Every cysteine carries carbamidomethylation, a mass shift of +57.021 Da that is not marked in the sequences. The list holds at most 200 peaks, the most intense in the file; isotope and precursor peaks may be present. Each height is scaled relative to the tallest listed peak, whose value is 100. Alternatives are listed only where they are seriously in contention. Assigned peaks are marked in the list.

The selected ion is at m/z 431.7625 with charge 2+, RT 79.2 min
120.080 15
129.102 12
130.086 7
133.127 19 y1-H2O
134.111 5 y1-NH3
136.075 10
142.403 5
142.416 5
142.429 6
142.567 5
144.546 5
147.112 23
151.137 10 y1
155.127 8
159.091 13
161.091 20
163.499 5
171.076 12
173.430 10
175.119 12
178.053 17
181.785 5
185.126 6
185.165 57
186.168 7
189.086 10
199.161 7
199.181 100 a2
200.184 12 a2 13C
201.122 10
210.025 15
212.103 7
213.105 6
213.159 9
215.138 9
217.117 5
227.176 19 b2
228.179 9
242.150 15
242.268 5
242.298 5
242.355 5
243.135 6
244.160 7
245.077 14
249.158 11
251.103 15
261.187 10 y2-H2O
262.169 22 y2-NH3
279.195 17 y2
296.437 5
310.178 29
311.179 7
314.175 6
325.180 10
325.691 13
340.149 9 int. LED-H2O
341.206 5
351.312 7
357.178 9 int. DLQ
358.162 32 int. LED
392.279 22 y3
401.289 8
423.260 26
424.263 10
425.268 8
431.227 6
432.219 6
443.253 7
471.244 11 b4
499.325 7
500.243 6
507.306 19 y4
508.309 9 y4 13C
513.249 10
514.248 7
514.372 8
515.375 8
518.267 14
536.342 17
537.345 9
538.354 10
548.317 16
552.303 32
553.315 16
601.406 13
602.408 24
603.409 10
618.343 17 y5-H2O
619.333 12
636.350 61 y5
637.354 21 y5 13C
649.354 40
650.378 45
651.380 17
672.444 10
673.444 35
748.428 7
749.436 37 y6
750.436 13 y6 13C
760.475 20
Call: LLEDLQK[Label:2H(4)], 0.98
Chemical formula: C38H63[2H]4N9O13
Calculated mass: 861.5109 Da
Mass error: -0.6 ppm
Share of listed intensity explained: 33%
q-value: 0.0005
Precursor neutral mass: 861.510 Da
Residues the ladder does not order: none

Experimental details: Sample species: Homo sapiens. Conditions of this sample: strain: HEK293T; material: cells; extract: FLAG pull-down of PP7-tagged RNA. Proteins were subjected to digestion with trypsin. Peptides were fragmented with HCD and the spectra were recorded on Orbitrap Fusion.